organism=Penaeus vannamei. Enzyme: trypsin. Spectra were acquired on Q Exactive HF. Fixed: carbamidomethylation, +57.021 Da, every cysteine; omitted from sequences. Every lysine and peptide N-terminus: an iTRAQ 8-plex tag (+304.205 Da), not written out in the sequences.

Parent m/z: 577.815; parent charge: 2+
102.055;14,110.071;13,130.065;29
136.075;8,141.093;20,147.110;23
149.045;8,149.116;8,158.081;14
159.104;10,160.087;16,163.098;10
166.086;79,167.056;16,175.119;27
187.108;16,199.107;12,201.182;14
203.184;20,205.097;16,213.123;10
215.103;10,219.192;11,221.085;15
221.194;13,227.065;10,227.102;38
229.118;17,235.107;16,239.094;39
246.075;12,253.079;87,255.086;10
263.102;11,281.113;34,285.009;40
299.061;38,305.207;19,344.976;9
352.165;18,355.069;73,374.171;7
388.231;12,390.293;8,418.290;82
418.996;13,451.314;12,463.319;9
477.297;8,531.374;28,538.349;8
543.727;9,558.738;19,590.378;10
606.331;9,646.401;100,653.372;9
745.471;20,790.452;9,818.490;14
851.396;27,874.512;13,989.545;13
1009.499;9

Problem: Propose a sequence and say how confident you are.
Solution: LIDVEDF
ID confidence: 98%

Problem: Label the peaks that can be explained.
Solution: 646.401 b3, 418.290 b1, 166.086 y1, 281.113 y2, 531.374 b2, 745.471 b4, 102.055 immonium E, 874.512 b5, 989.545 b6, 263.102 y2-H2O, 390.293 a1

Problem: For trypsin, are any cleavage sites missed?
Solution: No.